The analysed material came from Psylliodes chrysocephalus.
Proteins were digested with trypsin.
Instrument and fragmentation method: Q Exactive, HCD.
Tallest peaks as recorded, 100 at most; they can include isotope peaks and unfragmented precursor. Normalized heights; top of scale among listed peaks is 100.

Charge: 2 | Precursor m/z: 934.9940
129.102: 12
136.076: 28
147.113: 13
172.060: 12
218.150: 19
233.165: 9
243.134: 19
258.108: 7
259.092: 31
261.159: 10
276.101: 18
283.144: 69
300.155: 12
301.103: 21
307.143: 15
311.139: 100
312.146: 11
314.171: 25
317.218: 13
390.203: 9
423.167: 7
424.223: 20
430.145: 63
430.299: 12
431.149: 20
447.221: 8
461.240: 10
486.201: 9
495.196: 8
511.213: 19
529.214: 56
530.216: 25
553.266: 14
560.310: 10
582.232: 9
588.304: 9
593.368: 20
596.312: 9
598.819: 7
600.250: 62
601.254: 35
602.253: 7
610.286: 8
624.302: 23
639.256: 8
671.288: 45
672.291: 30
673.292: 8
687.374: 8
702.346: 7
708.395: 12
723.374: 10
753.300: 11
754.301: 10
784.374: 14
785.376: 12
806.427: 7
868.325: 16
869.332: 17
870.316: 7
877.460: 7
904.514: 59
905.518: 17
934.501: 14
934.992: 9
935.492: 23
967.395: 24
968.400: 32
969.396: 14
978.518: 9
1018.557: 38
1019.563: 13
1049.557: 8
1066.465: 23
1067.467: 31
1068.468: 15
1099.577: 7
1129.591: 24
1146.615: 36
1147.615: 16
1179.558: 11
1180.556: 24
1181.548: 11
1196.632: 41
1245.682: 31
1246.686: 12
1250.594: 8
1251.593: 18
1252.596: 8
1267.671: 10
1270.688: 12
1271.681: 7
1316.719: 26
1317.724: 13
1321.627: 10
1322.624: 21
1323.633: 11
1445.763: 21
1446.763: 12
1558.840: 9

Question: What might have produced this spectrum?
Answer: {"YFIEAVQNPVDYLVAK": "99%"}

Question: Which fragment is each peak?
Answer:
y1-H2O 129.102
imm Y 136.076
y1 147.113
y2 218.150
a2 283.144
int EAV 300.155
b2 311.139
int IEA 314.171
y3 317.218
int FIE 390.203
b3 424.223
y4 430.299
int FIEA 461.240
b4 553.266
int PVDYL 588.304
y5 593.368
a5 596.312
b5 624.302
int PVDYLV 687.374
y6 708.395
b6 723.374
y8 904.514
y8 isotope 905.518
parent++ 934.992
y9 1018.557
y9 isotope 1019.563
y10-NH3 1129.591
y10 1146.615
y10 isotope 1147.615
y11 1245.682
y11 isotope 1246.686
y12 1316.719
y12 isotope 1317.724
y13 1445.763
y13 isotope 1446.763
y14 1558.840

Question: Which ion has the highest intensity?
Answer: For m/z 311.139, the assignment is b2: the first 2 residues (YF), charge 1+.

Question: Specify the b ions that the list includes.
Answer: b2, b3, b4, b5 and b6.

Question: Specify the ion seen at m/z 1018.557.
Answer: Ion y9 is the peak at m/z 1018.557: the last 9 residues (NPVDYLVAK), charge 1+.

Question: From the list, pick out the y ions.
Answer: y1, y2, y3, y4, y5, y6, y8, y9, y10, y11, y12, y13 and y14.